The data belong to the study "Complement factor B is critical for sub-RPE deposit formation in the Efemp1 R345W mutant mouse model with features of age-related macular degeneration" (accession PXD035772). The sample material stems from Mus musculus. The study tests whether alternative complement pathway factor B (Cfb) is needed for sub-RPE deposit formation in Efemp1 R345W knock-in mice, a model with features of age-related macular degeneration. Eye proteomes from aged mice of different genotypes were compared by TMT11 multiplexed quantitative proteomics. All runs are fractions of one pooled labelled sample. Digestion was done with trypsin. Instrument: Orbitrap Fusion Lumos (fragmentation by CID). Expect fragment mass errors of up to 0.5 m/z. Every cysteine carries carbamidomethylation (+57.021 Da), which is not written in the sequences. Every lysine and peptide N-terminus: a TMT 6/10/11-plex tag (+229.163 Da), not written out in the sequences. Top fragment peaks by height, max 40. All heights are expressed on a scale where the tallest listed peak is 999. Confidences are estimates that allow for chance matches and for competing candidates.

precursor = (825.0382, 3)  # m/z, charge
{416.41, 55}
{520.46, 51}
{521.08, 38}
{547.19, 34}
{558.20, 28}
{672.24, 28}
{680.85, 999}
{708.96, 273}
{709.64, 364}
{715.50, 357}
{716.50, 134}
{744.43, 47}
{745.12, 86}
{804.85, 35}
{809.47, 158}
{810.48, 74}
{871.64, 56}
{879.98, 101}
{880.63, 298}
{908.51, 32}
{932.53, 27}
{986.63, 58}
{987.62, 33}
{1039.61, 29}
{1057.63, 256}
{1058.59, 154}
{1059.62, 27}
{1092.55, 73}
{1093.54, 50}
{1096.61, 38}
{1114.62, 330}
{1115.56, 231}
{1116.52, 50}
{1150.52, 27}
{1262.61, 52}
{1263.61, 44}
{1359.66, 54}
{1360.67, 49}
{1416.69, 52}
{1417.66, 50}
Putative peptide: GEP[Oxidation]GEP[Oxidation]GTAGPP[Oxidation]GPSVGDEDSMR (35%)
Ion assignments:
b2+: 416.41
y14++: 708.96
b5+: 715.50
b5+ isotope: 716.50
y15++: 744.43
y7+: 809.47
y18++: 879.98
y8+: 908.51
b8+: 986.63
b8+ isotope: 987.62
b9-H2O+: 1039.61
b9+: 1057.63
b9+ isotope: 1058.59
y10+: 1092.55
y10+ isotope: 1093.54
b10-H2O+: 1096.61
b10+: 1114.62
b10+ isotope: 1115.56
y12+: 1262.61
y12+ isotope: 1263.61
y13+: 1359.66
y13+ isotope: 1360.67
y14+: 1416.69
y14+ isotope: 1417.66